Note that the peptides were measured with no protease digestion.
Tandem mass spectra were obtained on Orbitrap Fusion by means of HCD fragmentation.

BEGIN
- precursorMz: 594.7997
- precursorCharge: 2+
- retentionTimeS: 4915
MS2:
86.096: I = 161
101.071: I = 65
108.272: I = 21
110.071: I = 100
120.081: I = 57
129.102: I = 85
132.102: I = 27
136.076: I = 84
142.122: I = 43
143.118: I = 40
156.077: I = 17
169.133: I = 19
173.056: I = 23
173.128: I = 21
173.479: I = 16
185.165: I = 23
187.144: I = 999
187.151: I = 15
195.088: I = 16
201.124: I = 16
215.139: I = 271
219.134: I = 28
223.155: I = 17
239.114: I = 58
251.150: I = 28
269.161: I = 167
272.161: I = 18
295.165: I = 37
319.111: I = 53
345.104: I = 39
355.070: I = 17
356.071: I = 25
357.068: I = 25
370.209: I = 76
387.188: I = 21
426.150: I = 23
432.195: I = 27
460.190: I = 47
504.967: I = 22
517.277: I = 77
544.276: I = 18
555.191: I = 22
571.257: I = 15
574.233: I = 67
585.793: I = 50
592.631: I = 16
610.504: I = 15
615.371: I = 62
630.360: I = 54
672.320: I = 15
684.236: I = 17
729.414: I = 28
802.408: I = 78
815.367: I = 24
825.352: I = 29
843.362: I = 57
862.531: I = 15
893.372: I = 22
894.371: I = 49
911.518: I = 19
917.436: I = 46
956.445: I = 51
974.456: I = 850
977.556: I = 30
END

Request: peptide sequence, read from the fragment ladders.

Precursor m/z 594.7997 at 2+ works out to 1187.585 Da neutral mass.

y ladder from the C-terminus, baseline water + proton = 19.018:
y1 132.102: +113.084 = L/I
y2 269.161: +137.059 = H
y3 370.209: +101.048 = T
y4 517.277: +147.068 = F
y5 630.360: +113.083 = L/I
y7 802.408: +172.048 = tentatively D + G, order unknown
y8 917.436: +115.028 = D
y9 974.456: +57.020 = G
Last y ion to MH+: 214.14 = tentatively L/I + T, order unknown

The b series is read from the N-terminus and starts from a proton (1.007):
b2 215.139: +214.132 = tentatively L/I + T, order unknown
b3 272.161: +57.022 = G
b4 387.188: +115.027 = D
b(n) 672.320: +285.132 = tentatively E + R, or V + W, order unknown

From these steps alone: {214.132}GD{172.048}LFTHL. Each L may be isoleucine.

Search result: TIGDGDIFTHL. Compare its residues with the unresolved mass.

Gap 214.132 -> TI (214.132)
Gap 172.048 -> GD (172.048)
Peptide mass: 1187.582 Da (calculated).

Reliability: high
Assigned peaks:
132.102 → y1
269.161 → y2
370.209 → y3
517.277 → y4
630.360 → y5
802.408 → y7
917.436 → y8
974.456 → y9
544.276 → y10 2+
215.139 → b2
272.161 → b3
387.188 → b4
672.320 → b7
251.150 → y2-H2O
956.445 → y9-H2O
187.144 → a2
585.793 → parent-H2O 2+
173.056 → int(GD)
239.114 → int(TH)
345.104 → int(GDGD)
86.096 → L/I immonium
110.071 → H immonium
120.081 → F immonium